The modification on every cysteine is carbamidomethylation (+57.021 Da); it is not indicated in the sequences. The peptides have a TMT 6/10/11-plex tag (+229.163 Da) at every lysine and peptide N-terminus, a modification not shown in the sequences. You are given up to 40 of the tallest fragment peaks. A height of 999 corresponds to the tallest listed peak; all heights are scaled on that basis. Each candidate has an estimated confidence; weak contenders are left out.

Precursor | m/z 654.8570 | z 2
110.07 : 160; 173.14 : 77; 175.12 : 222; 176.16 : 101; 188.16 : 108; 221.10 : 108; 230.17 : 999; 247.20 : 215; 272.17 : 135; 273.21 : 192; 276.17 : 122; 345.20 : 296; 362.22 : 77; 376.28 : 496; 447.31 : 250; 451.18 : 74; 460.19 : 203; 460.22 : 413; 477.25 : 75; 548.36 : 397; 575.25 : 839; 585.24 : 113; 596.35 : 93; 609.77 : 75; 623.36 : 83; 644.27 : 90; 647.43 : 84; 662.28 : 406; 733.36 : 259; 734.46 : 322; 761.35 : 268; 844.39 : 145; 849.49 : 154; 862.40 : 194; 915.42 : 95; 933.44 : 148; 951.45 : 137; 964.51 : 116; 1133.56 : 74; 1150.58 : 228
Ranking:
* DDDSVTAK: high
Modifications: only the fixed ones
Calculated mass: 1307.6975 Da
Bond coverage: 7 of 7
Precursor neutral mass: 1307.699 Da
Stretches of unproven order: none
Peak labels:
110.07 : 160 [unassigned]; 173.14 : 77 [unassigned]; 175.12 : 222 [unassigned]; 176.16 : 101 [unassigned]; 188.16 : 108 [unassigned]; 221.10 : 108 [unassigned]; 230.17 : 999 [tag ion]; 247.20 : 215 [unassigned]; 272.17 : 135 [unassigned]; 273.21 : 192 [unassigned]; 276.17 : 122 [unassigned]; 345.20 : 296 [b1]; 362.22 : 77 [unassigned]; 376.28 : 496 [y1]; 447.31 : 250 [y2]; 451.18 : 74 [unassigned]; 460.19 : 203 [unassigned]; 460.22 : 413 [b2]; 477.25 : 75 [unassigned]; 548.36 : 397 [y3]; 575.25 : 839 [b3]; 585.24 : 113 [unassigned]; 596.35 : 93 [unassigned]; 609.77 : 75 [unassigned]; 623.36 : 83 [unassigned]; 644.27 : 90 [b4-H2O]; 647.43 : 84 [y4]; 662.28 : 406 [b4]; 733.36 : 259 [a5]; 734.46 : 322 [y5]; 761.35 : 268 [b5]; 844.39 : 145 [b6-H2O]; 849.49 : 154 [y6]; 862.40 : 194 [b6]; 915.42 : 95 [b7-H2O]; 933.44 : 148 [b7]; 951.45 : 137 [unassigned]; 964.51 : 116 [y7]; 1133.56 : 74 [unassigned]; 1150.58 : 228 [unassigned]

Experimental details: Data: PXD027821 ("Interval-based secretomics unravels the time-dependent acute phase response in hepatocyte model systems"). The sample is from Homo sapiens. The sample: material: secretome (cell culture supernatant). Protease: trypsin. Measured on Q Exactive.